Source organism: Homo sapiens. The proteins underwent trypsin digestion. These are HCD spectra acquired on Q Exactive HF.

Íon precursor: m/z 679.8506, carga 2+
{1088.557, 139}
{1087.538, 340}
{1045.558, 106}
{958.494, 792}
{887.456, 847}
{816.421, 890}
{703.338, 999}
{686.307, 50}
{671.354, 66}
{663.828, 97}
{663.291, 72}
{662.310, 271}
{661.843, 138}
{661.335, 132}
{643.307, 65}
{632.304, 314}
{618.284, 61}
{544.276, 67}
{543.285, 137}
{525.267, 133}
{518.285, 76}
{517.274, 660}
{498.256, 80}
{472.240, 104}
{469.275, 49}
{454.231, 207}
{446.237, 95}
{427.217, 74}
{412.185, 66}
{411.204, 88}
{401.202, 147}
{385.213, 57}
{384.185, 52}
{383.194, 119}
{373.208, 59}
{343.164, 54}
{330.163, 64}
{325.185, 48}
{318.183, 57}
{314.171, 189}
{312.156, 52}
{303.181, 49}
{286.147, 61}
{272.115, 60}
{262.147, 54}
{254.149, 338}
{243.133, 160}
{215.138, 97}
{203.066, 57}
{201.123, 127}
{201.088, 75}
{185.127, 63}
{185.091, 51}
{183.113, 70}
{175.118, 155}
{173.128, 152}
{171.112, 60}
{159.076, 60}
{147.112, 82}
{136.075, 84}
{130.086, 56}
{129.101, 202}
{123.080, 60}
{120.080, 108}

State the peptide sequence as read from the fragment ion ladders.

The precursor at m/z 679.8506 with charge 2+ has a neutral mass of 1357.687 Da.

y series, C-terminal residue first, counted from water plus a proton (19.018):
y1 175.118: +156.100 = R
y2 303.181: +128.063 = Q
y3 446.237: +143.056 = E(+14.02)
y4 517.274: +71.037 = A
y5 632.304: +115.030 = D
y6 703.338: +71.034 = A
y7 816.421: +113.083 = L/I
y8 887.456: +71.035 = A
y9 958.494: +71.038 = A
y10 1087.538: +129.044 = E
From the last y ion to the intact peptide (MH+): 271.16 = a stretch that the mass alone does not identify

b ions: N-terminus first, starting mass one proton (1.007):
b2 159.076: +158.069 = a gap that fits A + S, or G + T (order open)
b4 401.202: +242.126 = a gap that fits E + L/I, or K + N (order open)
b5 472.240: +71.038 = A
b6 543.285: +71.045 = A

Between the cleavages of b 159.076 and y 1087.538, by the precursor mass: 113.09 = L/I

The steps fix [gap 158.069]LEAALADAE(me)QR, where a mass stands for residues that they leave open. Any L could be I.

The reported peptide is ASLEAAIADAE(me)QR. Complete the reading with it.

158.069: AS, 158.069 by calculation
Calculated mass 1357.684 Da; observed 1357.687 Da.

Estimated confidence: 0.90
Marked peaks:
m/z 159.076: b2
m/z 173.128: int(SL-CO)
m/z 175.118: y1
m/z 183.113: int(SL-H2O)
m/z 185.127: int(AI)
m/z 201.088: int(EA)
m/z 201.123: int(SL)
m/z 215.138: int(LE-CO)
m/z 243.133: int(LE)
m/z 254.149: b3-H2O
m/z 286.147: y2-NH3
m/z 303.181: y2
m/z 314.171: int(LEA)
m/z 343.164: y6-H2O++
m/z 373.208: a4
m/z 383.194: b4-H2O
m/z 401.202: b4
m/z 446.237: y3
m/z 454.231: b5-H2O
m/z 472.240: b5
m/z 517.274: y4
m/z 525.267: b6-H2O
m/z 543.285: b6
m/z 544.276: y10++
m/z 632.304: y5
m/z 686.307: y6-NH3
m/z 703.338: y6
m/z 816.421: y7
m/z 887.456: y8
m/z 958.494: y9
m/z 1087.538: y10